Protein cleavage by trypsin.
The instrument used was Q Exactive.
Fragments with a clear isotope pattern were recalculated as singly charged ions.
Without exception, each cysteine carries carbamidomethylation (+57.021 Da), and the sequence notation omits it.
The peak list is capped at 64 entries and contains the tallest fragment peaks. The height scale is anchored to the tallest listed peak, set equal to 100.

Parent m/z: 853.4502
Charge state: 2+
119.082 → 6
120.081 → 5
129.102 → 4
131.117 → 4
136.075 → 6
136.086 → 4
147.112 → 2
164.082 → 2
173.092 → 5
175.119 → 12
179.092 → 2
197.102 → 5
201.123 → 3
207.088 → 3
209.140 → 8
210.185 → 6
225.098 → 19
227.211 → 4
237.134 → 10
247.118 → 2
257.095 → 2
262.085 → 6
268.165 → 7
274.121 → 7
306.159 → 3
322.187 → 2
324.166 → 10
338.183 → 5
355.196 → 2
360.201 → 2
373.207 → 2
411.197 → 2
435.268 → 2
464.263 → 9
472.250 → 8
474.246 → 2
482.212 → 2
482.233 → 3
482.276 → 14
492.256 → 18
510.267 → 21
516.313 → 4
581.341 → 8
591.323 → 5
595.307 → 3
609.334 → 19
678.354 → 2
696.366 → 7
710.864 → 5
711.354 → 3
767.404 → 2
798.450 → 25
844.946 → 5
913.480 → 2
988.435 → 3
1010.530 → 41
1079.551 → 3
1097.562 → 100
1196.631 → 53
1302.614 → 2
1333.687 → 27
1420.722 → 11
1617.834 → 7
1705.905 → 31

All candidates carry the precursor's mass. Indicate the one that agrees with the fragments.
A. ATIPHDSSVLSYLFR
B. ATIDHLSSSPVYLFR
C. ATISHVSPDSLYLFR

It is C, ATISHVSPDSLYLFR. b and y ions with a match: 8 for A, 7 for B and 17 for C.

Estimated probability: 99%
Labelled peaks: 1097.562 -> y9 | 1196.631 -> y10 | 1010.530 -> y8 | 1333.687 -> y11 | 798.450 -> y6 | 510.267 -> b5 | 225.098 -> int. SH | 609.334 -> b6 | 492.256 -> b5-H2O | 175.119 -> y1 | 1420.722 -> y12 | 324.166 -> int. SHV | 237.134 -> int. HV | 581.341 -> a6 | 209.140 -> int. HV-CO | 1617.834 -> y14-NH3 | 268.165 -> b3-H2O | 696.366 -> b7 | 136.075 -> immonium Y | 173.092 -> b2 | 120.081 -> immonium F | 591.323 -> b6-H2O | 338.183 -> int. ISH | 710.864 -> y12^2 | 197.102 -> int. SH-CO | 207.088 -> int. SH-H2O | 201.123 -> int. IS | 1079.551 -> y9-H2O | 913.480 -> y7 | 767.404 -> y13^2 | 373.207 -> b4 | 678.354 -> b7-H2O | 411.197 -> int. SHVS | 355.196 -> b4-H2O | 322.187 -> y2 | 435.268 -> y3